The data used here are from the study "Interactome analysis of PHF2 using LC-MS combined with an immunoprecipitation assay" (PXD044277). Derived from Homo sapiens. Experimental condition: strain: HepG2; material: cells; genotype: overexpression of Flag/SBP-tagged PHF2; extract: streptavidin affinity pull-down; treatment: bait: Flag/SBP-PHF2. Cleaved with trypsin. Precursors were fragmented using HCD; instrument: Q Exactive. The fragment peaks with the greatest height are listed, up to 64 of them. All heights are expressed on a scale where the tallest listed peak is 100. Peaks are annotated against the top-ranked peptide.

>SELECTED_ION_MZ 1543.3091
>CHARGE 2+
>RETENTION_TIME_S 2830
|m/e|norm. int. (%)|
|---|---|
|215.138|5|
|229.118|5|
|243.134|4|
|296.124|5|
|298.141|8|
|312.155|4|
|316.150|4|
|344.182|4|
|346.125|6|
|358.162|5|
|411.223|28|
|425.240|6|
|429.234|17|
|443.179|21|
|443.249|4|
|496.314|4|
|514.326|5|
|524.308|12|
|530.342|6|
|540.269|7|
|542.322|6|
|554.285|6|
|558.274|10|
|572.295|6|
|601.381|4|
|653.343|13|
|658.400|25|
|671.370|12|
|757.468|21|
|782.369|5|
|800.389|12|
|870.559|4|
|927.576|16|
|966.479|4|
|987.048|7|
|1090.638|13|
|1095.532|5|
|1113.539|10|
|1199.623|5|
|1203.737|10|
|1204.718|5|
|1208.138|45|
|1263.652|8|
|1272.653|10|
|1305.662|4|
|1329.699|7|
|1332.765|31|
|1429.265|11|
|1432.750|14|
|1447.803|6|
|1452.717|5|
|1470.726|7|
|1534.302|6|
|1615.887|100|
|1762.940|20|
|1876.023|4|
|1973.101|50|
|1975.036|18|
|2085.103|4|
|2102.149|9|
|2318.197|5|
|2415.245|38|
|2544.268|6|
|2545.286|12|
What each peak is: y15 at 1615.887, y18 at 1973.101, y22²⁺ at 1208.138, y22 at 2415.245, y12 at 1332.765, b4-H2O at 411.223, y6 at 658.400, y7 at 757.468, internal EPSE at 443.179, y16 at 1762.940, b4 at 429.234, y9 at 927.576, y10 at 1090.638, b6-H2O at 653.343, b5-H2O at 524.308, y23 iso1 at 2545.286, b6 at 671.370, y26²⁺ at 1429.265, b10 at 1113.539, y11 at 1203.737, y23²⁺ at 1272.653, y19 at 2102.149, internal DVT-H2O at 298.141, y23-H2O²⁺ at 1263.652, y18²⁺ at 987.048, b13 at 1470.726, internal SEE at 346.125, y4 at 530.342, y23 at 2544.268, precursor-H2O²⁺ at 1534.302, b5 at 542.322, y13 at 1447.803, b13-H2O at 1452.717, internal DEL at 358.162, a5 at 514.326, y21 at 2318.197, internal TI at 215.138, y22-NH3²⁺ at 1199.623, b2 at 229.118, b10-H2O at 1095.532, internal VTIE at 443.249, b12-H2O at 1305.662, internal DVT at 316.150, internal IE at 243.134, b9-H2O at 966.479, y5 at 601.381, y17 at 1876.023, internal TIE at 344.182, y8 at 870.559, y19-NH3 at 2085.103
Matches:
- LDVTIEPSEEPLFPADELYGIVGANLKR - near certain, 99%
PTMs: none; Formula: C140H221N33O45; Calculated mass: 3084.6019 Da; Mass error: +0.6 ppm; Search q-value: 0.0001; Source protein: Methylcrotonoyl-CoA carboxylase beta chain, mitochondrial (MCCC2, Q9HCC0); Taxon: Homo sapiens; Measured neutral mass: 3084.604 Da